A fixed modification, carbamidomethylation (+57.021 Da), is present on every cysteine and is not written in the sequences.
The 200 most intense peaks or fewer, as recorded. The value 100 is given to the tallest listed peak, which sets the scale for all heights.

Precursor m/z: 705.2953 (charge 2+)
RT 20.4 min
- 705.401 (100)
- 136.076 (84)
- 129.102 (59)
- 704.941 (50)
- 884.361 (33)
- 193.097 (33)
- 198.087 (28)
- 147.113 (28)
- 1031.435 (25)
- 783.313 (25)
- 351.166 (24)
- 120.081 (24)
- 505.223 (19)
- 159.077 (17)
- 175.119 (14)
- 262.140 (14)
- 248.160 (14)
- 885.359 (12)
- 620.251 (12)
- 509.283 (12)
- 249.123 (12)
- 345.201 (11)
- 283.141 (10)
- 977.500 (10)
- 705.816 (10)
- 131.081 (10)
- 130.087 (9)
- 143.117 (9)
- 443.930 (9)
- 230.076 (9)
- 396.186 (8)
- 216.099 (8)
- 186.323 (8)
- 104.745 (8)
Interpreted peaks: 147.113 = y1+; 262.140 = y2+; 505.223 = y4+; 620.251 = y5+; 783.313 = y6+; 884.361 = y7+; 1031.435 = y8+; 159.077 = b2+; 216.099 = b3+; 129.102 = y1-H2O+; 130.087 = y1-NH3+; 198.087 = b3-H2O+; 131.081 = a2+; 230.076 = int(DN); 249.123 = int(FT); 120.081 = immonium F; 136.076 = immonium Y; 885.359 = y7+ 13C
Assignment: ASGYFTYDNEDK (0.99)
Modifications: none; Molecular formula: C62H84N14O24; Intensity explained: 56%; Bonds covered: 9 of 11; Source protein: Endonuclease/exonuclease/phosphatase domain-containing protein (H312_01372, A0A059F2P1); Precursor neutral mass: 1408.576 Da; Order not shown by the fragments: A1-S2, N9-E10

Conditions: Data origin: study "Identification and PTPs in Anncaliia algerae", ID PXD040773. In terms of species, the sample is from Anncaliia algerae. Sample conditions: material: purified polar tubes from germinated spores; extract: 2.5% SDS extract. enzyme=trypsin. These are HCD spectra acquired on Q Exactive HF.